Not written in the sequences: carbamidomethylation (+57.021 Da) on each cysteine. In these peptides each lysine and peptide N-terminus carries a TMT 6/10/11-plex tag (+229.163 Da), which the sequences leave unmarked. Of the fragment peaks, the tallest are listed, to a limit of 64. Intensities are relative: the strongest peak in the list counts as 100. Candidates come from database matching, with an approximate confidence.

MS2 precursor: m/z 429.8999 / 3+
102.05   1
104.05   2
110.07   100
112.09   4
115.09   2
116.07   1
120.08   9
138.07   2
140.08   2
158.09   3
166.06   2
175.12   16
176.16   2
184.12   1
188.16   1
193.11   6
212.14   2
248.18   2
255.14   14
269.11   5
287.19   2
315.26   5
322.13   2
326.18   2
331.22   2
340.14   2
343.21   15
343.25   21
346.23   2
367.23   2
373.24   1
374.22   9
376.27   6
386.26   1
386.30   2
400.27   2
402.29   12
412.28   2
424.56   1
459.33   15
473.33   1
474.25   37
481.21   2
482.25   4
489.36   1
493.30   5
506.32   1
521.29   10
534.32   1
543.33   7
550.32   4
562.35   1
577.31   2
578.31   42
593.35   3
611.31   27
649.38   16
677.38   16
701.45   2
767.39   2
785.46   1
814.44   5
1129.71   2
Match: GSFGVHMAPR
Reliability: 99%
PTMs: only the fixed ones | Chemical formula: C54[13C]4H91N16[15N]O14S | Bonds covered: 8 of 9 | Species: Nematostella vectensis | Stretches of unproven order: A8-P9
Identified fragments: {"110.07": "Imm-H", "578.31": "b4+", "474.25": "y4+", "611.31": "y5+", "649.38": "a5+", "677.38": "b5+", "175.12": "y1+", "343.21": "y3+", "255.14": "y2-NH3+", "521.29": "b3+", "120.08": "Imm-F", "374.22": "b2+", "493.30": "a3+", "269.11": "internal HM", "814.44": "b6+", "550.32": "a4+", "112.09": "Imm-R-NH3", "158.09": "y1-NH3+", "340.14": "internal HMA", "346.23": "a2+", "104.05": "Imm-M", "326.18": "y3-NH3+", "287.19": "b1+", "767.39": "y7+"}

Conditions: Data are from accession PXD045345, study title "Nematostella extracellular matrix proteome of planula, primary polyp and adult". Organism of origin: Nematostella vectensis. Experimental condition: material: decellularized mesoglea (extracellular matrix). The digestion used trypsin. Data acquired on Q Exactive.